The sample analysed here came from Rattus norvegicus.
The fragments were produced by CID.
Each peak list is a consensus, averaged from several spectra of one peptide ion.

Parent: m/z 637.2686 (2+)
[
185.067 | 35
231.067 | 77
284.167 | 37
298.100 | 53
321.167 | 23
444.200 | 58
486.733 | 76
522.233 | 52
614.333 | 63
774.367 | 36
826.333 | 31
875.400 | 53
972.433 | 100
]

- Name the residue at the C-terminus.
  Lysine, symbol K.

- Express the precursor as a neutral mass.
  1272.523 Da, i.e. (m/z − 1.00728) × 2.

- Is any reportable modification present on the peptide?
  Yes, this peptide has carbamidomethylation on C6 and carbamidomethylation on C9.

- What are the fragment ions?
  284.17: y2 +HK
444.20: y3 +C(+57.02)
614.33: y5 +GI
774.37: y6 +C(+57.02)
875.40: y7 +T
972.43: y8 +P
486.73: y8^2+
522.23: y9^2+ +A
231.07: b2 +DD
298.10: internal C(+57.02)H

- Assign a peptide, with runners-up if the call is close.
  DDAPTC(+57.02)GIC(+57.02)HK
How sure: almost certain